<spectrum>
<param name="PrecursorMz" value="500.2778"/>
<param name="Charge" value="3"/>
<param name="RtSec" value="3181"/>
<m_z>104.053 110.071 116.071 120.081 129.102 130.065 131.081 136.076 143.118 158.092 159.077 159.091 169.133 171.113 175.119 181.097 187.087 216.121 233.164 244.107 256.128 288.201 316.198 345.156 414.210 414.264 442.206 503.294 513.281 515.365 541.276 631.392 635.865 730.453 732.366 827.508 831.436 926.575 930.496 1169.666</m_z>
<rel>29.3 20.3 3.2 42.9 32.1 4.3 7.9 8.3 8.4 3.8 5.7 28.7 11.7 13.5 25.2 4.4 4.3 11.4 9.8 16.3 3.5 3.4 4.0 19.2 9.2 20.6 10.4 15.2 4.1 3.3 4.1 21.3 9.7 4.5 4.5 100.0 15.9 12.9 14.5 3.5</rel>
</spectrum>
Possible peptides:
* MPTGWVPVKQSLR [99%]
PTMs: none
Theoretical neutral mass: 1497.8126 Da
Error: -0.7 ppm
Bond coverage: 9 of 12
Observed mass: 1497.812 Da
Order not fixed by the main ion series: M1-P2, G4-W5, Q10-S11
Fragment assignments:
- y7, 827.508
- imm. M, 104.053
- imm. W, 159.091
- y1, 175.119
- y5, 631.392
- y7^2+, 414.264
- int TGW, 345.156
- int GW, 244.107
- y4, 503.294
- y8, 926.575
- int PTGW, 442.206
- y11^2+, 635.865
- int TG-CO, 131.081
- int TG, 159.077
- y6, 730.453
- int PTGWV, 541.276
- y5^2+, 316.198
- y1-NH3, 158.092
- int PTG, 256.128
- y10, 1169.666
- y2, 288.201

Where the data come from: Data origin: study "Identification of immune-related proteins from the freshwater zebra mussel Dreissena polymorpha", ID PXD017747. The sample was prepared from Dreissena polymorpha. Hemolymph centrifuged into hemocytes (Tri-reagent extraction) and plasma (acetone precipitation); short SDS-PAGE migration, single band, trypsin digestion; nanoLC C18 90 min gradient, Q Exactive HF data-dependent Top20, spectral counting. The proteins were cleaved with trypsin. The mass spectrometer used for acquisition was Q Exactive HF.